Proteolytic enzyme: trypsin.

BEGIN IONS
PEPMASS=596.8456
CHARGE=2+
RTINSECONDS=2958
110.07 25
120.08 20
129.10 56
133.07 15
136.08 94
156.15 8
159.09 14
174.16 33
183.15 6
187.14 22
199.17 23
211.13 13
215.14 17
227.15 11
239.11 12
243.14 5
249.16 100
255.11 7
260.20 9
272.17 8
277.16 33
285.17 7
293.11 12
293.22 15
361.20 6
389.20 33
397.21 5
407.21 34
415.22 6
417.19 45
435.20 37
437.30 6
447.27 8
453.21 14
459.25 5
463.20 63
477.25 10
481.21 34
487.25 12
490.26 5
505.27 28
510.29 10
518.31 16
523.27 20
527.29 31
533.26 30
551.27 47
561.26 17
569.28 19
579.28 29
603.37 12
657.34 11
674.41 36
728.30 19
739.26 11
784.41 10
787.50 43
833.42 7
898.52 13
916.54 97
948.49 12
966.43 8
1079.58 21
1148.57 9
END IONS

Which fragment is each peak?
129.10 is y1-H2O; 136.08 is immonium Y; 249.16 is a2; 260.20 is y2; 277.16 is b2; 415.22 is internal LAET; 603.37 is y5; 674.41 is y6; 787.50 is y7; 898.52 is y8-H2O; 916.54 is y8; 1079.58 is y9

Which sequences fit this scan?
LYELAETLIK (secure, 99%)

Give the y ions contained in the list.
y2, y5, y6, y7, y8 and y9.

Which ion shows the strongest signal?
The peak at m/z 249.16 comes from a2, that is, the first 2 residues (LY), charge 1+, minus CO.

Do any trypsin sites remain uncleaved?
It has none.